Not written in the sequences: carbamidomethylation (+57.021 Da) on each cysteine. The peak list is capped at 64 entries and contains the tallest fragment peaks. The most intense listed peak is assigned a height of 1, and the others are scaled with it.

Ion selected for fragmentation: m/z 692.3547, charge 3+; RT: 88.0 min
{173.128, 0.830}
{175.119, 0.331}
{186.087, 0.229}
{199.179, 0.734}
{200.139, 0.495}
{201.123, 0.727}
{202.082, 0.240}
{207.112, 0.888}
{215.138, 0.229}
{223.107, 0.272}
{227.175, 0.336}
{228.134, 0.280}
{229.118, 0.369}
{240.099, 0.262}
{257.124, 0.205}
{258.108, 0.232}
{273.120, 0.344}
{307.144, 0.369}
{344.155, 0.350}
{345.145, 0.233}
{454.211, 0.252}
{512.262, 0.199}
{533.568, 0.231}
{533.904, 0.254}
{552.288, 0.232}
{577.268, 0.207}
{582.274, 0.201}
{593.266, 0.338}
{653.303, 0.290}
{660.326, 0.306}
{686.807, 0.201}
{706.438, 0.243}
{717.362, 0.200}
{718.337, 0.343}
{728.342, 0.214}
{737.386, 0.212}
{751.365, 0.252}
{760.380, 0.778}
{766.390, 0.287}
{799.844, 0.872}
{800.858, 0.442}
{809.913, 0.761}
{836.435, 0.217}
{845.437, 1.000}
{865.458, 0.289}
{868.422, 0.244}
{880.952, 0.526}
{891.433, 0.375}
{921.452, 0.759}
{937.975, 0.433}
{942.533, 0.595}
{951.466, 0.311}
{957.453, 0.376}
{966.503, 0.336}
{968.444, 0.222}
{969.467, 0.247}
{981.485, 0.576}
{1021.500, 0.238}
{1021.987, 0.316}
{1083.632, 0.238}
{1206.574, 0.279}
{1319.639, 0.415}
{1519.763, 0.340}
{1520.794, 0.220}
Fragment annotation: y2 = 307.144; y3 = 454.211; y4 = 582.274; y5 = 653.303; y6 = 766.390; y7 = 865.458; y8 = 966.503; y9++ = 552.288; y11 = 1319.639; y11++ = 660.326; y13 = 1519.763; y13++ = 760.380; y14++ = 809.913; y15++ = 845.437; y16++ = 880.952; y17++ = 937.975; y18++ = 981.485; b2 = 201.123; y13-H2O++ = 751.365; y15-H2O++ = 836.435; a2 = 173.128; int NAA = 257.124; int SNA = 273.120; int SNAA = 344.155
Interpretation: ISNAAVSITDHTVLAQFCK (prob. 99%)
Modifications: only the fixed ones
Elemental formula: C90H147N25O29S
Share of listed intensity explained: 43%
Cleavages seen: 15 of 18
Measured neutral mass: 2074.042 Da
Stretches of unproven order: S7-I8, T9-D10, C18-K19

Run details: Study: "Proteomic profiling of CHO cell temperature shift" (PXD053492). Biological source: Cricetulus griseus. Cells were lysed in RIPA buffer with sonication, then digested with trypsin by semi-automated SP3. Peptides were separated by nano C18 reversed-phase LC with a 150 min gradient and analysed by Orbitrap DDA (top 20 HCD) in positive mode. Proteolysis was carried out with trypsin. How were the spectra acquired? On Orbitrap Eclipse, using HCD.